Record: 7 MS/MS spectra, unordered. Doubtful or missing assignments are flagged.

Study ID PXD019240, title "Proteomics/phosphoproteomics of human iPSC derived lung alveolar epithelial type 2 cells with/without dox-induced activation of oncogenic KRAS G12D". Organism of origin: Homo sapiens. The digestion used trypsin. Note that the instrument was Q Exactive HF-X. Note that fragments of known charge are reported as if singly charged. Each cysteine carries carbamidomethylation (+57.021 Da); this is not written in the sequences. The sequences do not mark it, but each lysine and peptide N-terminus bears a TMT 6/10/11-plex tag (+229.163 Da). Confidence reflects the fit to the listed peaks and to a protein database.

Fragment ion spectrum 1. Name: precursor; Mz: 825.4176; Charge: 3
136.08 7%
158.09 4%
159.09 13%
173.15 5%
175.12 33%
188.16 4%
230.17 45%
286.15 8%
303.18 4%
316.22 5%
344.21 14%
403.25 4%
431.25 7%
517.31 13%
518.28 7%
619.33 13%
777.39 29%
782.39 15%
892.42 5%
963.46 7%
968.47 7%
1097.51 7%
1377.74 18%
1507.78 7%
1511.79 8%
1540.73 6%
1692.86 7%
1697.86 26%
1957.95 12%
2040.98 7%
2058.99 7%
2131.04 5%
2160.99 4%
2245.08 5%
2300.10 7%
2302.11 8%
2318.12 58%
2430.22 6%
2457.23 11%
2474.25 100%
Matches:
1. NSSTYWEGKADMETLQR, probability 99%
Chemical formula: C101[13C]8H170N26[15N]2O35S
Peak assignments: 136.08 imm Y, 158.09 y(1)-NH3, 159.09 imm W, 175.12 y(1), 230.17 whole tag, 286.15 y(2)-NH3, 303.18 y(2), 316.22 a(1), 344.21 b(1), 403.25 a(2), 431.25 b(2), 517.31 y(4), 518.28 b(3), 619.33 b(4), 777.39 y(6), 782.39 b(5), 892.42 y(7), 963.46 y(8), 968.47 b(6), 1097.51 b(7), 1377.74 y(10), 1511.79 b(9), 1692.86 y(12), 1697.86 b(11), 1957.95 b(13), 2040.98 b(14)-H2O, 2058.99 b(14), 2131.04 y(16), 2474.25 prec

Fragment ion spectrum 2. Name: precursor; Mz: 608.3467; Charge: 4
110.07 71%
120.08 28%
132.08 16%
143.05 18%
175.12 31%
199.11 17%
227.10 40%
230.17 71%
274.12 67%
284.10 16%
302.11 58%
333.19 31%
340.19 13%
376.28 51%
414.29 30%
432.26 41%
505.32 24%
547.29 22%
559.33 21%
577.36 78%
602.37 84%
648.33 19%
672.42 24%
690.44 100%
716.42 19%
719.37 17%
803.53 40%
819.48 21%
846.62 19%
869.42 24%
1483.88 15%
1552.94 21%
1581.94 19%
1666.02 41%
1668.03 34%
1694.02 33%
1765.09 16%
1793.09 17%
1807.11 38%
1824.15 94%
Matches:
1. ALYLIATNGTPELQNPEK, probability 90%
Chemical formula: C104[13C]8H182N24[15N]2O33
Peak assignments: 230.17 whole tag, 340.19 int(PEL), 376.28 y(1), 414.29 b(2), 505.32 y(2), 577.36 b(3), 602.37 y(3), 690.44 b(4), 716.42 y(4), 803.53 b(5)

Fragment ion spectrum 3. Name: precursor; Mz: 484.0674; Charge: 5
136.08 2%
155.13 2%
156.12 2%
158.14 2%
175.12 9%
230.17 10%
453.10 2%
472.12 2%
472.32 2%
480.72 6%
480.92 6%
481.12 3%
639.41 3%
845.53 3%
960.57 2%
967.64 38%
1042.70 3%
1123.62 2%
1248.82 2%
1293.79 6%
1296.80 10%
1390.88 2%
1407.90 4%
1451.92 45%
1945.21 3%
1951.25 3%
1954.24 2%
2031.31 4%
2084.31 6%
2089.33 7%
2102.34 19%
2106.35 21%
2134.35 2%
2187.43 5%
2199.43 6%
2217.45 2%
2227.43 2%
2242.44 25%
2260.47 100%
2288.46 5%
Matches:
1. SKGNYDEGFGHRPHK, probability 60%
2. other, probability 40%
Peak assignments: 136.08 imm Y, 230.17 whole tag, 845.53 b(4), 960.57 y(6), 1123.62 b(6)

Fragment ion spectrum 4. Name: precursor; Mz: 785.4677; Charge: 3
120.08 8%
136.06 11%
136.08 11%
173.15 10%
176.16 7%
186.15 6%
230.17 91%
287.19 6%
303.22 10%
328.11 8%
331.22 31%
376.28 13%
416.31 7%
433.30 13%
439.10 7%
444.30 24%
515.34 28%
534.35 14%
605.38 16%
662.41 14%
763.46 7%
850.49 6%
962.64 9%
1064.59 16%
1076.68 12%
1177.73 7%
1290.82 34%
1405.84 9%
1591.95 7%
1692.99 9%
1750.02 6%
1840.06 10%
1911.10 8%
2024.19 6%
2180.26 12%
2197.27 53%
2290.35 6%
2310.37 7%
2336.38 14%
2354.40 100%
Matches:
1. TLAFTSVDLTNKATGK, probability 99%
Chemical formula: C97[13C]12H183N22[15N]3O31
Peak assignments: 120.08 imm F, 230.17 whole tag, 303.22 a(1), 331.22 b(1), 376.28 y(1), 416.31 a(2), 433.30 y(2), 444.30 b(2), 515.34 b(3), 534.35 y(3), 605.38 y(4), 662.41 b(4), 763.46 b(5), 850.49 b(6), 962.64 y(5), 1064.59 b(8), 1076.68 y(6), 1177.73 y(7), 1290.82 y(8), 1405.84 y(9), 1591.95 y(11), 1692.99 y(12), 1750.02 b(12), 1840.06 y(13), 1911.10 y(14), 2024.19 y(15), 2354.40 prec

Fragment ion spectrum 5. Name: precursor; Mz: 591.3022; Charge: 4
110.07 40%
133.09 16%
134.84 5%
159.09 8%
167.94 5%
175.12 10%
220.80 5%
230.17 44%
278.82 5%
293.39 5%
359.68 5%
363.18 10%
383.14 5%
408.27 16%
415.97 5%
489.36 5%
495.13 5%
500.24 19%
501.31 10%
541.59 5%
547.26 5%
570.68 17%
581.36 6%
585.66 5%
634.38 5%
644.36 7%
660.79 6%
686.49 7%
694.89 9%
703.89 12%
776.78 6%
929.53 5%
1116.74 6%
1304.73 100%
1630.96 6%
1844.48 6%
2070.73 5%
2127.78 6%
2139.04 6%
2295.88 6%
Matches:
1. KVEWTSDTVDNEHMGR, probability 90%
Chemical formula: C95[13C]8H162N26[15N]2O33S
Peak assignments: 110.07 imm H, 159.09 imm W, 175.12 y(1), 230.17 whole tag, 363.18 y(3), 408.27 b(3)(2+), 500.24 y(4), 501.31 b(4)(2+), 644.36 b(7)-NH3(2+), 686.49 b(2), 1304.73 b(7)

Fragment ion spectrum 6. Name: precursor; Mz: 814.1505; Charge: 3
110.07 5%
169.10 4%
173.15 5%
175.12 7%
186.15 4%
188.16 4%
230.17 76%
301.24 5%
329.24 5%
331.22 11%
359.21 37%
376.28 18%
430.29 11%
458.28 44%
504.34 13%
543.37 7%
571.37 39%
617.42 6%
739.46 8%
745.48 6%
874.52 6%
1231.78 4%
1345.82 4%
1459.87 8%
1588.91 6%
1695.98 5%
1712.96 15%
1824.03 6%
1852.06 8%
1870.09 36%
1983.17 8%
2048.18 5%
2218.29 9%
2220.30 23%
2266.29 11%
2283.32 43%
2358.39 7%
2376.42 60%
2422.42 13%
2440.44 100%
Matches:
1. EVLPALENNKEQIQK, probability 99%
Chemical formula: C100[13C]12H189N24[15N]3O32
Peak assignments: 169.10 int(PA), 230.17 whole tag, 331.22 a(1), 359.21 b(1), 376.28 y(1), 430.29 a(2), 458.28 b(2), 504.34 y(2), 543.37 a(3), 571.37 b(3), 617.42 y(3), 739.46 b(5), 745.48 y(4), 874.52 y(5), 1231.78 y(6), 1345.82 y(7), 1459.87 y(8), 1588.91 y(9), 1695.98 b(11), 1824.03 b(12), 1852.06 y(12)-H2O, 1870.09 y(12), 1983.17 y(13), 2440.44 prec

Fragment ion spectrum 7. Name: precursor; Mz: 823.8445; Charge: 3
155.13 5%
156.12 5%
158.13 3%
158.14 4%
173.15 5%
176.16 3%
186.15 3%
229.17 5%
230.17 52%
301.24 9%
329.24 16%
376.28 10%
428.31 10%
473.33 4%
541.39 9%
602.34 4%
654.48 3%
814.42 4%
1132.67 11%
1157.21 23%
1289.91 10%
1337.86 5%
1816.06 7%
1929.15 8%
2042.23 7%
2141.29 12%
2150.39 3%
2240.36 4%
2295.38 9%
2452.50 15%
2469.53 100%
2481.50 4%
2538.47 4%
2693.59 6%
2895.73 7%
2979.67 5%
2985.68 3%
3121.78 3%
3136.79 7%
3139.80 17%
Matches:
1. VVLIGGKPDRVVECIK, probability 90%
Chemical formula: C103[13C]12H200N25[15N]3O28S
Peak assignments: 230.17 whole tag, 301.24 a(1), 329.24 b(1), 376.28 y(1), 428.31 b(2), 541.39 b(3), 654.48 b(4), 1132.67 y(7), 1337.86 b(9), 1816.06 y(12), 1929.15 y(13), 2042.23 y(14), 2141.29 y(15), 2469.53 prec